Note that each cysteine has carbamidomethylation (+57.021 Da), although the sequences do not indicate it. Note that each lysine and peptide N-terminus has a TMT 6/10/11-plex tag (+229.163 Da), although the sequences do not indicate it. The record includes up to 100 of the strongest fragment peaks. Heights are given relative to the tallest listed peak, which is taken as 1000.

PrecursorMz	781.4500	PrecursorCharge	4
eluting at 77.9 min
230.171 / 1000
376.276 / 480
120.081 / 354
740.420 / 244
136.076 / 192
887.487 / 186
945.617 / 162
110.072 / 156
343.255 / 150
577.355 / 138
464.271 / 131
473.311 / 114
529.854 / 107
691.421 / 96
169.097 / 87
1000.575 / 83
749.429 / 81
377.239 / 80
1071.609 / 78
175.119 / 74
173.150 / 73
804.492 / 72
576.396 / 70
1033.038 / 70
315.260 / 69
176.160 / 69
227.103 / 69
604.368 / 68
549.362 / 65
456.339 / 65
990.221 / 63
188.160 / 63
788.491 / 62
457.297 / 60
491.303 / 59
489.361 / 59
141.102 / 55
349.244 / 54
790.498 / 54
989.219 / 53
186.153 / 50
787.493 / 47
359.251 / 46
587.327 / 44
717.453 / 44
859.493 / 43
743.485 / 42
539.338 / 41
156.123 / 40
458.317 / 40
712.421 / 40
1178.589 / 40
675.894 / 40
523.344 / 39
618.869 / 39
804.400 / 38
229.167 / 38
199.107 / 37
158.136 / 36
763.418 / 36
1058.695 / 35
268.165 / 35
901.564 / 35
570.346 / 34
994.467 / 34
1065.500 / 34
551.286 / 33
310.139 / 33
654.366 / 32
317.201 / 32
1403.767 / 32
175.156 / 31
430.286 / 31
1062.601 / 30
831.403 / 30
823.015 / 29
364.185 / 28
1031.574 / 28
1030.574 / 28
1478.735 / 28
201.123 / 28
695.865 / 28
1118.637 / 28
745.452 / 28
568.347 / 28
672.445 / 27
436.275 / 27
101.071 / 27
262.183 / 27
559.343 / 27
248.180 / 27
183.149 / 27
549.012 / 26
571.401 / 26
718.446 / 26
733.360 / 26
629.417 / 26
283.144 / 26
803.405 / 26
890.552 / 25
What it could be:
1) FSLYFLAYEDKNDIPKDK - almost certain, 99%
Share of listed intensity explained: 55%; Cleavages seen: 12 of 17; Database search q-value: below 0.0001; Protein match: Lactoylglutathione lyase (Glo1, Q9CPU0); Species: Mus musculus; Order taken from the database: Y8-D10, K11-D13, P15-K16
Peaks accounted for:
120.081,F immonium
136.076,Y immonium
230.171,whole tag
349.244,a1
359.251,y1-NH3
364.185,SLY internal
376.276,y1
377.239,b1
436.275,a2
464.271,b2
473.311,y4 2+
491.303,y2
529.854,y5 2+
549.012,y8 3+
549.362,a3
559.343,b3-H2O
570.346,PKD internal
577.355,b3
712.421,a4
740.420,b4
823.015,y8 2+
859.493,a5
887.487,b5
945.617,y4
1000.575,b6
1033.038,b13 2+
1058.695,y5
1071.609,b7
1118.637,y13 2+
1478.735,b10

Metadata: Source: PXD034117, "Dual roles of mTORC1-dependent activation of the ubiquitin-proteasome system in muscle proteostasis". Organism(s): Mus musculus. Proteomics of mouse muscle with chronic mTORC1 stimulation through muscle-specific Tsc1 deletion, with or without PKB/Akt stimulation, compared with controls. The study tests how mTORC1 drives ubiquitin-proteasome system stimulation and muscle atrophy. Conditions of this sample: material: skeletal muscle. enzyme=trypsin. Instrument used: Q Exactive HF.